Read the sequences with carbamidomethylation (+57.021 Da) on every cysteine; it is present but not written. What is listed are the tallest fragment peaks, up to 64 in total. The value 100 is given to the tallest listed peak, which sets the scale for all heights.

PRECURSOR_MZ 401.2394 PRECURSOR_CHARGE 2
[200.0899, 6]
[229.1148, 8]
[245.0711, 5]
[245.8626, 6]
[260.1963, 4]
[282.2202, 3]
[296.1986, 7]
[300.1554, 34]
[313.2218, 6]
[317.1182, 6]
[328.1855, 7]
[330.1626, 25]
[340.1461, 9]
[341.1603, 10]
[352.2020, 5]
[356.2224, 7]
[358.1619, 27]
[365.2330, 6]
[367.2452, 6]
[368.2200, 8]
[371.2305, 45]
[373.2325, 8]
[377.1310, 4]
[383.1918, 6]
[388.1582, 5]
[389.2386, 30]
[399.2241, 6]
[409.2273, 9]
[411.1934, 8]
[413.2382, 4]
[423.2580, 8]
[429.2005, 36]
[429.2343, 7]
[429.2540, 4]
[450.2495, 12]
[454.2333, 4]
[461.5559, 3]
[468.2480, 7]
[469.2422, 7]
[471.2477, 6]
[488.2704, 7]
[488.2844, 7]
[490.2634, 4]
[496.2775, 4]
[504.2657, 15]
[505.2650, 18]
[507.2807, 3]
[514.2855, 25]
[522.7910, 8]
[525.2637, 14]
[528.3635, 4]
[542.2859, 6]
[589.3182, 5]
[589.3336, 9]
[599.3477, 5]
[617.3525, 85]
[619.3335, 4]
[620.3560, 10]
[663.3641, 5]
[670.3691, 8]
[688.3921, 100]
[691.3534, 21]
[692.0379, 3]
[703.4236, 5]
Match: LALDELK (99%)
Mods: none; Explained intensity: 54%; Protein match: Indole-3-glycerol phosphate synthase (trpC, Q57CZ8); Taxon: Brucella abortus
Interpreted peaks: y2 = 260.1963, internal ALD = 300.1554, internal LDE = 358.1619, y3-H2O = 371.2305, y3 = 389.2386, b4 = 413.2382, internal ALDE = 429.2005, internal LDEL = 471.2477, y4 = 504.2657, a5 = 514.2855, b5 = 542.2859, y5 = 617.3525, y6-H2O = 670.3691, y6 = 688.3921

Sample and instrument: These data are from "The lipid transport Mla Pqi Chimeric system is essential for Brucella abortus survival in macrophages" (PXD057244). Derived from Brucella abortus. Recorded for this sample: material: cell lysate; extract: Strep-tag affinity pull-down of MpcA (MagStrep XT beads). The digesting enzyme was trypsin. The instrument used was timsTOF Pro.